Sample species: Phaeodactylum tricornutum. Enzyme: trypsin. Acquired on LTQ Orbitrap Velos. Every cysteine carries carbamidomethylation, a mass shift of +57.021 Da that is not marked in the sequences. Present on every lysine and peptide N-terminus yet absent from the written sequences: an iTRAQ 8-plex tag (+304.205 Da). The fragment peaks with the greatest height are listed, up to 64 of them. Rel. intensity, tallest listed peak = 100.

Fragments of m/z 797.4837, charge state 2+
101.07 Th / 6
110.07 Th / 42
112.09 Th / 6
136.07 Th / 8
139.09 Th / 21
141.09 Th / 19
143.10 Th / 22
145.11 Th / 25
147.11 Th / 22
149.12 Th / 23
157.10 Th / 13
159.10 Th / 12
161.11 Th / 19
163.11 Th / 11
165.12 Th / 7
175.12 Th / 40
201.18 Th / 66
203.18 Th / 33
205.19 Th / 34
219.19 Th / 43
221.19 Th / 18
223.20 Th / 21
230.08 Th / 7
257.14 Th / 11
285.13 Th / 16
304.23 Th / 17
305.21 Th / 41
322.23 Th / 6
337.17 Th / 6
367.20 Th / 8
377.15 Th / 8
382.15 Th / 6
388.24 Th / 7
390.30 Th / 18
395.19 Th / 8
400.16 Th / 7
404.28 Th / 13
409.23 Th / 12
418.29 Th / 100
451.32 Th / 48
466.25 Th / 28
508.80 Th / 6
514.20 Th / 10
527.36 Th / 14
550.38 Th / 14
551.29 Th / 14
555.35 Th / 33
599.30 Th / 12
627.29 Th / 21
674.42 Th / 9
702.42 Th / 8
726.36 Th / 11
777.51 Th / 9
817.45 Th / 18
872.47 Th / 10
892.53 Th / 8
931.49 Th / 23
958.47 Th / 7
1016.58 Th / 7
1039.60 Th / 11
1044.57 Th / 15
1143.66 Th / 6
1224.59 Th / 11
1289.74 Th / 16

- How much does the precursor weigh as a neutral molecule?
  From (m/z − 1.00728) × 2 we get 1592.953 Da.

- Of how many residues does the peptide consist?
  It contains 8 residues.

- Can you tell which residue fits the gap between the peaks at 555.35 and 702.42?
  Difference 147.07, in line with phenylalanine (F) (residue mass 147.07).

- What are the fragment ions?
  110.07 immonium H, 305.21 cleaved tag, 390.30 a(1), 400.16 int(HFD), 409.23 b(4) 2+, 418.29 b(1), 451.32 y(1), 466.25 b(5) 2+, 514.20 int(HFDN), 527.36 a(2), 550.38 y(2), 555.35 b(2), 674.42 a(3), 702.42 b(3), 777.51 y(4), 817.45 b(4), 892.53 y(5), 931.49 b(5), 1016.58 a(6), 1039.60 y(6), 1044.57 b(6)

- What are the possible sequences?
  IHFDNLVK - 0.99

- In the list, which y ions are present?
  y1, y2, y4, y5 and y6.